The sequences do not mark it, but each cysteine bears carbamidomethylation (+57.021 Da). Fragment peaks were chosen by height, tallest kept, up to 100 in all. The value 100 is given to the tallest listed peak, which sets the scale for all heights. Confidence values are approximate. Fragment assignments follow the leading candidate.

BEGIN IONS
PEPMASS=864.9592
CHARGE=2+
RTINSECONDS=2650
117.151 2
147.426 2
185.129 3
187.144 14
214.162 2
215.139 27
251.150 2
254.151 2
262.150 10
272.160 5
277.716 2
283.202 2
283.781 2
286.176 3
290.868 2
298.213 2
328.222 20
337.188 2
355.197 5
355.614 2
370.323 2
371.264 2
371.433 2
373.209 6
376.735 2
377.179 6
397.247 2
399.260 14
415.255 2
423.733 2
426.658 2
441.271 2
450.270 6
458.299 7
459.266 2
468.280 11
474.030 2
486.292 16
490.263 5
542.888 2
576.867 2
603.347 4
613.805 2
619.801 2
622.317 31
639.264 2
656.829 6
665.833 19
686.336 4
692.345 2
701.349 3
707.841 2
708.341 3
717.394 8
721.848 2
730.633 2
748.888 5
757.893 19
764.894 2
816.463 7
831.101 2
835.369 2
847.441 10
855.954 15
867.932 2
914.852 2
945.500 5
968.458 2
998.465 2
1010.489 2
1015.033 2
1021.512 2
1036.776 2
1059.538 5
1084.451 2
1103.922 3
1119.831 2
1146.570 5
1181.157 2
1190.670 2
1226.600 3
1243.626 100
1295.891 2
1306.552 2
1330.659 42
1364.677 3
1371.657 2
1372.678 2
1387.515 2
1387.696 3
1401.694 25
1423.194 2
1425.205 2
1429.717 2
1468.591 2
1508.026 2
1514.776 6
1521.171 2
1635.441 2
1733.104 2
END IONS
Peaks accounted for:
262.15,y_2 +SR
377.18,y_3 +D
490.26,y_4 +L
603.35,y_5 +L
717.39,y_6 +N
816.46,y_7 +V
945.50,y_8 +E
1059.54,y_9 +N
1146.57,y_10 +S
1243.63,y_11 +P
622.32,y_11++
1330.66,y_12 +S
665.83,y_12++
1401.69,y_13 +A
701.35,y_13++
1514.78,y_14 +L
757.89,y_14++
215.14,b_2 +TL
328.22,b_3 +L
399.26,b_4 +A
486.29,b_5 +S
1226.60,y_11-NH3
613.81,y_11-NH3++
656.83,y_12-H2O++
692.35,y_13-H2O++
748.89,y_14-H2O++
468.28,b_5-H2O
187.14,a_2
371.26,a_4
458.30,a_5
855.95,precursor-H2O++
185.13,int. LA
254.15,int. LAS-H2O
272.16,int. LAS
298.21,int. LLA
First choice: TLLASPSNEVNLLDSR
ID confidence: near certain
Close rivals: -
Elemental formula: C73H125N21O27; Calculated mass: 1727.9054 Da; Backbone bonds with an ion: 13 of 15; Residues whose order the peaks leave open: T1-L2, S15-R16

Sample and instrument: The sample: run type: standard. Tandem mass spectra were obtained by HCD. Material: synthetic peptides.